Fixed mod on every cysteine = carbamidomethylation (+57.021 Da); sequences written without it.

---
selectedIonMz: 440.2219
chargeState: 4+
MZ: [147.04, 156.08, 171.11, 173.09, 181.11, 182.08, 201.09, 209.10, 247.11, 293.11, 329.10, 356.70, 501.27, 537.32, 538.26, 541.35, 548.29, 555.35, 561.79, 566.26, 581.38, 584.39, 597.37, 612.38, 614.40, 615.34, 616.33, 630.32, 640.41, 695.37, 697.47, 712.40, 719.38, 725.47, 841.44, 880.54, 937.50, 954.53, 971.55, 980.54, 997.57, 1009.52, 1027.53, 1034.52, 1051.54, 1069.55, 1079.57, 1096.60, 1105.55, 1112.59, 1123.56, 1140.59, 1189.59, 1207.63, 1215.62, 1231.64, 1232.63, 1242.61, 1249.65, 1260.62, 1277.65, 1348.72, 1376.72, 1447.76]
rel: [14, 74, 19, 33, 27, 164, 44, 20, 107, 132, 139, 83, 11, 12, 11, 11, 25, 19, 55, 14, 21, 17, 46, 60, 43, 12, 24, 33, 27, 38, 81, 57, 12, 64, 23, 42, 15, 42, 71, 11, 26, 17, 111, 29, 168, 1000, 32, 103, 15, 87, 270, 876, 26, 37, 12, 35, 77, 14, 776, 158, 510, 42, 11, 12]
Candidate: RRQRDELDAHVAEY, very strong, 99%
Elemental formula: C73H116N26O25
Cleavages seen: 10 of 13
Observed mass: 1756.858 Da
Fragment annotation: 182.08 y1 | 597.37 b4 | 712.40 b5 | 356.70 b5²⁺ | 841.44 b6 | 954.53 b7 | 1069.55 b8 | 1140.59 b9 | 1277.65 b10 | 1376.72 b11 | 1447.76 b12 | 293.11 y2-H2O | 695.37 b5-NH3 | 937.50 b7-NH3 | 1051.54 b8-H2O | 1123.56 b9-NH3 | 561.79 b9-H2O²⁺ | 1260.62 b10-NH3 | 630.32 b10-H2O²⁺ | 1112.59 a9 | 1249.65 a10 | 1348.72 a11 | 171.11 int(VA) | 173.09 int(AE-CO) | 181.11 int(AH-CO) | 201.09 int(AE) | 209.10 int(AH)

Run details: This one is from Caenorhabditis elegans. Sample details: strain: syp-4::ha(ie29); gfp::cosa-1(meIs8); genotype: HA-tagged SYP-4, GFP-tagged COSA-1; material: meiotic nuclei from germline; time: young adult (48 hours after L1); medium: peptone-enriched nematode growth medium with E. coli OP50; treatment: bait: anti-HA antibody (SYP-4::HA); extract: anti-HA immunoprecipitation, in-gel digestion. The sample was digested using chymotrypsin.